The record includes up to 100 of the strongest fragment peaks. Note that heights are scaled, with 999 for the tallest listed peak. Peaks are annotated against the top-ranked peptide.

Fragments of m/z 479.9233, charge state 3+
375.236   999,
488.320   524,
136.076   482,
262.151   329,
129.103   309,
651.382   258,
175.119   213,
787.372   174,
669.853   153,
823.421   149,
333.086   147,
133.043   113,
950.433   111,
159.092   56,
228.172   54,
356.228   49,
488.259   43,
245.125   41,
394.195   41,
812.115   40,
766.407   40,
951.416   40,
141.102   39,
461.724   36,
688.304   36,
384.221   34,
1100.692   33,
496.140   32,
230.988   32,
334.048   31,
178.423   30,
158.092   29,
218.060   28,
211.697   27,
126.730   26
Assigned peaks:
* 175.12 = y1+ +R
* 262.15 = y2+ +S
* 375.24 = y3+ +L
* 488.32 = y4+ +L
* 651.38 = y5+ +Y
* 766.41 = y6+ +D
* 823.42 = y7+ +G
* 669.85 = y11++
* 228.17 = b2+ +VK
* 356.23 = b3+ +Q
* 787.37 = b7+
* 394.20 = b7++
* 950.43 = b8+ +Y
* 158.09 = y1-NH3+
* 245.13 = y2-NH3+
* 218.06 = int(C[Carbamidomethyl]G)
* 333.09 = int(C[Carbamidomethyl]GD)
* 133.04 = imm(C(cam))
* 136.08 = imm(Y)
First choice: VKQVC[Carbamidomethyl]GDYLLSR
Certainty: firm, 99%
Calculated monoisotopic mass: 1436.7446 Da; Bond coverage: 10 of 11; Protein's organism: Homo sapiens; Observed mass: 1436.748 Da; Stretches of unproven order: V4-C5

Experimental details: The sample was taken from Homo sapiens. Conditions of this sample: strain: HEK293; material: cells; extract: anti-FLAG immunoprecipitate. The protease used was trypsin. Method used for fragmentation: HCD.